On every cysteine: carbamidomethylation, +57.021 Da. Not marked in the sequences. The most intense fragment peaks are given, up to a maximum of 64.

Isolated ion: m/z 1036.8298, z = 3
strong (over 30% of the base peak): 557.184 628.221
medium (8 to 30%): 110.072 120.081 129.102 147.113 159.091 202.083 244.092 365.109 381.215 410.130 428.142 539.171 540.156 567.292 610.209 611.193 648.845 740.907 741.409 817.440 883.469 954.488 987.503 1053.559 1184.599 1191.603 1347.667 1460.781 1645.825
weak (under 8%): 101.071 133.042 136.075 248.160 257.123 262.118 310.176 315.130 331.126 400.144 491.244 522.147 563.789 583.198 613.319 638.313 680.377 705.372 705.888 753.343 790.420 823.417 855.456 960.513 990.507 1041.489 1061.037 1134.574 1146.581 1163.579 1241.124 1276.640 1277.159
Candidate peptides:
#1 [Gln->pyro-Glu]-QDSNEAVGGFFSQIGQLYMVHHLWAYK [0.99]
Mods: cyclisation to pyroglutamate on the N-terminus
Mass error: +2.4 ppm
Backbone bonds with an ion: 18 of 26
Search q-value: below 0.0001
Observed mass: 3107.468 Da
Residues the ladder does not order: Q1-N4, S12-I14, G15-L17
Fragment ions: {"immonium Q": 101.071, "immonium H": 110.072, "immonium F": 120.081, "y1-H2O": 129.102, "immonium Y": 136.075, "y1": 147.113, "immonium W": 159.091, "internal SN": 202.083, "internal NE": 244.092, "internal GGF": 262.118, "y2": 310.176, "internal NEA": 315.130, "internal SNE": 331.126, "y3": 381.215, "a4": 400.144, "b4-H2O": 410.130, "b4": 428.142, "b5-H2O": 539.171, "b5-NH3": 540.156, "b5": 557.184, "y4": 567.292, "b6-H2O": 610.209, "b6-NH3": 611.193, "b6": 628.221, "y5": 680.377, "y6": 817.440, "y13++": 823.417, "y7": 954.488, "y16++": 987.503, "y8": 1053.559, "y17++": 1061.037, "y18++": 1134.574, "y9": 1184.599, "y20++": 1191.603, "y21++": 1241.124, "y22++": 1276.640, "y10": 1347.667, "y13": 1645.825}
Probably co-isolated: AGQYDGLVELATICALCNDSSLDFNETK (3+), giving y2 248.160, b3 257.123, y4 491.244, y5 638.313, y6 753.343

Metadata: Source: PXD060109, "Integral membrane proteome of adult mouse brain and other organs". The sample comes from Mus musculus. Sample conditions: genotype: wild type; material: skeletal muscle; extract: integral membrane fraction (carbonate-extracted); time: adult. Proteins were proteolysed with trypsin.